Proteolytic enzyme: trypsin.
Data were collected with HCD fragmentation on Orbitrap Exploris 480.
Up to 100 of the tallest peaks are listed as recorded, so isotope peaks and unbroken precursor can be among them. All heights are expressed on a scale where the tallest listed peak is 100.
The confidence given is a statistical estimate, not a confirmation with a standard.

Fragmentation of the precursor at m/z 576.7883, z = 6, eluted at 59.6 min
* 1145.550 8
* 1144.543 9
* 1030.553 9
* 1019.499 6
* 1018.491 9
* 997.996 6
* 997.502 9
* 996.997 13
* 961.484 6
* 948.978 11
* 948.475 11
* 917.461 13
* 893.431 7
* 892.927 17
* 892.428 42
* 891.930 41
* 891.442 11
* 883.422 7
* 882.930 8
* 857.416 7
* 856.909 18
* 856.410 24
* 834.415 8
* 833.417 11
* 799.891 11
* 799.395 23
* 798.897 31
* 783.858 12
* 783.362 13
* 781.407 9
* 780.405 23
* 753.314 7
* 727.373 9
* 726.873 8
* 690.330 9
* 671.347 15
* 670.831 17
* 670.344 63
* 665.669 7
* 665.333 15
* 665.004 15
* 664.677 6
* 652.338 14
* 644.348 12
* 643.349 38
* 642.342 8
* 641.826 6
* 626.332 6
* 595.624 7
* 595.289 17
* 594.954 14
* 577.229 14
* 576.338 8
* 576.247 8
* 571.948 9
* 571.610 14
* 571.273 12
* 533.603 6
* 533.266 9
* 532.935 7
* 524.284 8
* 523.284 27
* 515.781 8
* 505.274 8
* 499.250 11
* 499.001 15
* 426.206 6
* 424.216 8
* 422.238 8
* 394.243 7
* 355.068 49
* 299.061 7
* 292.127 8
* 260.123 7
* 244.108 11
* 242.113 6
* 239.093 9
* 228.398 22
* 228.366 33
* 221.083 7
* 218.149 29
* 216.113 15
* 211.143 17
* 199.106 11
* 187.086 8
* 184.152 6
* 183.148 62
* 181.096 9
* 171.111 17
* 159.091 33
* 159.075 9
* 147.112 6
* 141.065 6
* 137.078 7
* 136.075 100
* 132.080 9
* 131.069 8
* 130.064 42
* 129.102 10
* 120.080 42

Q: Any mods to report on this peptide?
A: Reportable modification: yes; deamidation on N18.

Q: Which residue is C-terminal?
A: Lysine (K).

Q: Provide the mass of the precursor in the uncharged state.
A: 3454.686 Da, the result of (m/z minus 1.00728) times 6.

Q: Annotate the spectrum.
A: 147.112 [y1]; 218.149 [y2]; 643.349 [y6]; 780.405 [y7]; 917.461 [y8]; 1030.553 [y9]; 515.781 [y9++]; 641.826 [y11++]; 726.873 [y13++]; 798.897 [y15++]; 532.935 [y15+++]; 856.410 [y16++]; 571.273 [y16+++]; 891.930 [y17++]; 594.954 [y17+++]; 948.475 [y18++]; 996.997 [y19++]; 665.004 [y19+++]; 199.106 [b2]; 424.216 [b5]; 523.284 [b6]; 670.344 [b7]; 833.417 [b8]; 961.484 [b9]; 1018.491 [b10]; 129.102 [y1-H2O]; 187.086 [y4-NH3++]; 882.930 [y17-H2O++]; 181.096 [b2-H2O]; 505.274 [b6-H2O]; 652.338 [b7-H2O]; 171.111 [a2]; 141.065 [int. SA-H2O]; 159.075 [int. SA]; 183.148 [int. PI-CO]; 211.143 [int. PI]; 216.113 [int. GW-CO]; 242.113 [int. SAT-H2O]; 244.108 [int. GW]; 260.123 [int. SAT]; 292.127 [int. YQ]; 422.238 [int. PPAGV]; 426.206 [int. PRGD]; 120.080 [immonium F]; 136.075 [immonium Y]; 159.091 [immonium W]; 137.078 [immonium Y iso1]; 184.152 [int. PI-CO iso1]; 524.284 [b6 iso1]; 533.266 [y15+++ iso1]; 533.603 [y15+++ iso2]; 571.610 [y16+++ iso1]; 571.948 [y16+++ iso2]; 595.289 [y17+++ iso1]; 595.624 [y17+++ iso2]; 644.348 [y6 iso1]; 665.333 [y19+++ iso1]; 665.669 [y19+++ iso2]; 671.347 [b7 iso1]; 727.373 [y13++ iso1]; 781.407 [y7 iso1]; 799.395 [y15++ iso1]; 799.891 [y15++ iso2]; 834.415 [b8 iso1]; 856.909 [y16++ iso1]; 857.416 [y16++ iso2]; 892.428 [y17++ iso1]; 892.927 [y17++ iso2]; 893.431 [y17++ iso3]; 948.978 [y18++ iso1]; 997.502 [y19++ iso1]; 997.996 [y19++ iso2]; 1019.499 [b10 iso1]

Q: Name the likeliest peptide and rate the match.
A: TPPAGVFYQGWSATPIAN(+0.98)GSLGHDIHHPRGDAK - near certain, 99%

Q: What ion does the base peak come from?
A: Ion immonium Y is the peak at m/z 136.075: the immonium ion of tyrosine.